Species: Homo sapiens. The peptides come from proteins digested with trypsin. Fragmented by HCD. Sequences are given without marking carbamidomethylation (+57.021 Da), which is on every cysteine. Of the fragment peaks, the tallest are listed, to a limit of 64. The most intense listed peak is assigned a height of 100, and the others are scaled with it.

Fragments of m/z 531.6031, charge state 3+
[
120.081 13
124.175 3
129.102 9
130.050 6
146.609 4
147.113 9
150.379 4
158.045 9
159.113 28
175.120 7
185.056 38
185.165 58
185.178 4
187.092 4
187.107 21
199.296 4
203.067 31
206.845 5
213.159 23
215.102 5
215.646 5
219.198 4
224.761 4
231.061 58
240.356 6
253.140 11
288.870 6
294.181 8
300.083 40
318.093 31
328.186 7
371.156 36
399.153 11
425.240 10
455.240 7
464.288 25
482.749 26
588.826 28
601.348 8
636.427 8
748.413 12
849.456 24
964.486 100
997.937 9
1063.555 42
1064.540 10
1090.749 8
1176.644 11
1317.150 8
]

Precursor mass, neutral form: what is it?
1591.787 Da, the result of (m/z minus 1.00728) times 3.

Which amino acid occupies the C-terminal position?
It is lysine (K).

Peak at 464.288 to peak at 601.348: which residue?
It works out to 137.060, which fits histidine (H) (residue mass 137.059).

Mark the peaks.
- y8, 964.486
- int VI-CO, 185.165
- b2, 231.061
- y9, 1063.555
- b3-H2O, 300.083
- b3, 318.093
- a2, 203.067
- int SV-CO, 159.113
- y10 2+, 588.826
- y8 2+, 482.749
- y4, 464.288
- y7, 849.456
- int VI, 213.159
- int SV, 187.107
- immonium F, 120.081
- y6, 748.413
- y10, 1176.644
- b4-H2O, 399.153
- y7 2+, 425.240
- y1, 147.113
- y1-H2O, 129.102
- y5, 601.348
- y2, 294.181
- int FHGL, 455.240
- int IVD, 328.186
- int VD, 215.102

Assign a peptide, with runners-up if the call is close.
N(+0.98)DSVIVDTFHGLFK
Match confidence: 99%

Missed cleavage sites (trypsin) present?
None present.

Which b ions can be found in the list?
b2 and b3.

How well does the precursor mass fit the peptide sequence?
Using the theoretical m/z of 531.6034, one obtains an error of -0.5 ppm.

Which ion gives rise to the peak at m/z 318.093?
What appears at m/z 318.093 is b3, namely the first 3 residues (NDS), charge 1+.